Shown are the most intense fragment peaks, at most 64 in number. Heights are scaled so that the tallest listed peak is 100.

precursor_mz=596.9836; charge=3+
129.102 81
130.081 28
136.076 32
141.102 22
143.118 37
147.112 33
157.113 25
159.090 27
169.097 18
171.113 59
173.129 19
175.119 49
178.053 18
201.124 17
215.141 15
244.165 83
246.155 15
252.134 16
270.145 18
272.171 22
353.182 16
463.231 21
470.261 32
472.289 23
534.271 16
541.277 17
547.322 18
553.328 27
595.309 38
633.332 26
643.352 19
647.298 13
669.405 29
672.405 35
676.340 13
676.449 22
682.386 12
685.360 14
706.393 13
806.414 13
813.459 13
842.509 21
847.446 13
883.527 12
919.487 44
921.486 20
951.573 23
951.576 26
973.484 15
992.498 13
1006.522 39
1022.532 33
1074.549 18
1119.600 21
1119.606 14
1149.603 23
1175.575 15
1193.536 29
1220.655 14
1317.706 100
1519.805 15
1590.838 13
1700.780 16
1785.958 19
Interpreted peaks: 147.112 [y1]; 244.165 [y2]; 470.261 [y4]; 919.487 [y8]; 1006.522 [y9]; 1119.606 [y10]; 1220.655 [y11]; 1317.706 [y12]; 1519.805 [y14]; 1590.838 [y15]; 270.145 [b3]; 129.102 [y1-H2O]; 252.134 [b3-H2O]; 353.182 [b4-H2O]; 171.113 [a2]; 136.076 [immonium Y]
ID: TPATTPTLSGTKYPEPK - 99%
Mods: none; Elemental formula: C80H129N19O27; Monoisotopic mass: 1787.9305 Da; Backbone bonds with an ion: 10 of 16; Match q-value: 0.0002; Neutral mass: 1787.929 Da

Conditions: Sample details: organism: Physcomitrella patens. Protease for the digest: trypsin. Acquisition instrument: Q Exactive.